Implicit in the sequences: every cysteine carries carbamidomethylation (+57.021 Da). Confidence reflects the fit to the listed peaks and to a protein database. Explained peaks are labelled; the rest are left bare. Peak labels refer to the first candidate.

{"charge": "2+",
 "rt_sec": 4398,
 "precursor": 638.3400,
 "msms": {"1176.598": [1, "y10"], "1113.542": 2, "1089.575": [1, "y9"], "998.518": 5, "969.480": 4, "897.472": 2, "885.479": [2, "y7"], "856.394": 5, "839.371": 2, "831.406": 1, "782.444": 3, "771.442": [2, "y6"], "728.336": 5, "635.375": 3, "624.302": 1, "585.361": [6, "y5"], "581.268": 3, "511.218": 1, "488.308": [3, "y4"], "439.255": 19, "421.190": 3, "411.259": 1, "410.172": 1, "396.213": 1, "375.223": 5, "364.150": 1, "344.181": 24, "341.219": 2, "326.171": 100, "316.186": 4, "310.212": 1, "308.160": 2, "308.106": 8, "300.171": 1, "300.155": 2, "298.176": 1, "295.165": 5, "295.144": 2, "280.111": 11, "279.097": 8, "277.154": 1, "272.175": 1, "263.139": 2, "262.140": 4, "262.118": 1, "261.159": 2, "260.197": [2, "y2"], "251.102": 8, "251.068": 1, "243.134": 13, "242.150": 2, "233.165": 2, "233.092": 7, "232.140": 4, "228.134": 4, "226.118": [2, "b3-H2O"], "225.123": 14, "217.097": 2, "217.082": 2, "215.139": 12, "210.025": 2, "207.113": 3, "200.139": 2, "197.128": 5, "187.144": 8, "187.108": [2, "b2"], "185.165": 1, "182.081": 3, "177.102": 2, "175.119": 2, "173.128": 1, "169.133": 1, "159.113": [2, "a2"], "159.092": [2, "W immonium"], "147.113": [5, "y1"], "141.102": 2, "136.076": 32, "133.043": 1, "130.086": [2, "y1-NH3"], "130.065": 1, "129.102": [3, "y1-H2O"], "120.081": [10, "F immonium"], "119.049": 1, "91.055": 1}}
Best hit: VSGFNWPEVLK (prob. 0.90)
Modified residues: none | Bonds covered: 8 of 10 | Measured neutral mass: 1274.665 Da | Stretches of unproven order: G3-F4, E8-V9
Another precursor seems to contribute: CFIQFFSDGR (2+, m/z 638.79): y1 175.12; y2 232.14; b2 308.11; b3 421.19; y5 581.27; y6 728.34; y7 856.39; y8 969.48

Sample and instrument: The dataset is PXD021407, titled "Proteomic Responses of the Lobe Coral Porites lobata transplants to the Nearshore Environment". Species: Porites lobata. Coral host S9 fraction in 6 M urea, centrifuged to remove zooxanthellae; reduced, alkylated, trypsin-digested; nanoLC C18 (5-35% acetonitrile, 90 min) on Q Exactive, top-20 DDA, triplicate injections, QC every 5th injection. The sample: material: coral fragment; extract: host S9 post-mitochondrial protein fraction, tryptic digest. Protease used: trypsin. Instrument = Q Exactive; fragmentation = HCD.